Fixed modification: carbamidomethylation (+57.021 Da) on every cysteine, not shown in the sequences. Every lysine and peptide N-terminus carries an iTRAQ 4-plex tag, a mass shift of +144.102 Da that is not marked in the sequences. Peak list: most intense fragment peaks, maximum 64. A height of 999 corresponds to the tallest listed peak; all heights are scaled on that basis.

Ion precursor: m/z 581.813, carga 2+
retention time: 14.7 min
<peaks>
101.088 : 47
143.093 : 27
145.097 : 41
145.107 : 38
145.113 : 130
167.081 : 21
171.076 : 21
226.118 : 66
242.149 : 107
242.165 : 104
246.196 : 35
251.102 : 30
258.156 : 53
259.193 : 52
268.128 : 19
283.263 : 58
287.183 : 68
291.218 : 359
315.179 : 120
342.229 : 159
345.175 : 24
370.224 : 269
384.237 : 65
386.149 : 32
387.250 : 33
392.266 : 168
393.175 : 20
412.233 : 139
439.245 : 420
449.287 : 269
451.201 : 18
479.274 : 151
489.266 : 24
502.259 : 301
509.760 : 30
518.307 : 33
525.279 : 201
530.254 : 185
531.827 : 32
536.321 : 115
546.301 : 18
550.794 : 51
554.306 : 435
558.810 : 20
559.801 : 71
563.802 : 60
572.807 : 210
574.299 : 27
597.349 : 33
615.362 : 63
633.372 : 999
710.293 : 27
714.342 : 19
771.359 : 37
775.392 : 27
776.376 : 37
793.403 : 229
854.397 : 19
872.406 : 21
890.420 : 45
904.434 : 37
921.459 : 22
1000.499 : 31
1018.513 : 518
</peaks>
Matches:
  PQCPSGTK (0.90)
Modifications: only the fixed ones; Molecular formula: C43[13C]6H83N13[15N]2O15S; Calculated monoisotopic mass: 1161.6056 Da; Matched intensity: 52%; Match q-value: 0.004; Protein: Collagen alpha-1(IV) chain (COL4A1, P02462); Position in protein: 1458-1465; Taxon: Homo sapiens; Neutral mass: 1161.611 Da; Termini: one end was not made by the enzyme; Order not fixed by the main ion series: none
Fragment annotation:
b1 242.17
y1 291.22
a2 342.23
b2 370.22
int. QCP 386.15
y2 392.27
y3 449.29
a3 502.26
y4-H2O 518.31
b3 530.25
y4 536.32
p-H2O^2 572.81
y5-H2O 615.36
y5 633.37
b5 714.34
b6 771.36
y6-H2O 775.39
y6-NH3 776.38
y6 793.40
b7-H2O 854.40
b7 872.41
y7-NH3 904.43
y7 921.46

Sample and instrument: The sample originates from Homo sapiens. Sample conditions: material: brain vessel tissue; groups in itraq mix: control and three intracranial aneurysm subgroups (pooled). Enzymatic digestion was performed using trypsin. The spectra come from LTQ Orbitrap, and fragmentation was by HCD.